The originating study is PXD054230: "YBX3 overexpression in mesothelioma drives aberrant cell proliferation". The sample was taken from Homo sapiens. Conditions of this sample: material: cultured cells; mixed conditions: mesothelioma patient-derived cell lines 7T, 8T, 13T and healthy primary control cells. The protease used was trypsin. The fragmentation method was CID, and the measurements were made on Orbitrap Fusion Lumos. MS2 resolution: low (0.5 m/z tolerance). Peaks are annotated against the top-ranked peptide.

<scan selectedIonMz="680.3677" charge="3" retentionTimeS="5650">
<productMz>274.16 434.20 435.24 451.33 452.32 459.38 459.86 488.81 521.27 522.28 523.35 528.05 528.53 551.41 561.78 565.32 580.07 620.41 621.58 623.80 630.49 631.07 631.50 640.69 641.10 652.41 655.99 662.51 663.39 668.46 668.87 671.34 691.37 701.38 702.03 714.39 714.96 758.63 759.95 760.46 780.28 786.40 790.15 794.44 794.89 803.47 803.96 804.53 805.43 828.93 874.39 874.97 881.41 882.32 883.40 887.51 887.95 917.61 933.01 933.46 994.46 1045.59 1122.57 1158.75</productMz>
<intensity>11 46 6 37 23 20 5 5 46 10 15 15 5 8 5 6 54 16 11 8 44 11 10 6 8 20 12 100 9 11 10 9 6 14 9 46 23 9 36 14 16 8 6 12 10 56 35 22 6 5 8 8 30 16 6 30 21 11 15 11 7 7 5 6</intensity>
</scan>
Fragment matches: 803.47 b12^2+ | 580.07 b8^2+ | 521.27 y4 | 434.20 y3 | 630.49 b9^2+ | 759.95 b11^2+ | 881.41 y7 | 620.41 b3 or y5 | 780.28 y6 | 882.32 y7 isotope | 523.35 b7^2+ | 933.01 b14^2+ | 701.38 b10-18^2+ or y12-18^2+ | 794.44 b12-18^2+ | 917.61 b6 | 274.16 y2 | 522.28 y4 isotope | 786.40 b5-18 | 994.46 y8 | 1045.59 b7 | 691.37 b4 | 1158.75 b8 | 435.24 y3 isotope | 1122.57 y9 | 488.81 y8-18^2+ | 561.78 y9^2+
Candidate peptides:
- [TMTpro]-ISDALLQLTC[Carbamidomethyl]VSC[Carbamidomethyl]VR: 99%
Mods: a TMTpro tag on the N-terminus, carbamidomethylation on C10 and carbamidomethylation on C13
Chemical formula: C80[13C]7H152N22[15N]2O27S2
Calculated mass: 2038.0876 Da
Precursor mass error: -3.1 ppm
Bonds covered: 9 of 14
Protein's organism: Homo sapiens
Neutral mass: 2038.081 Da
Order not fixed by the main ion series: I1-A4, C10-V11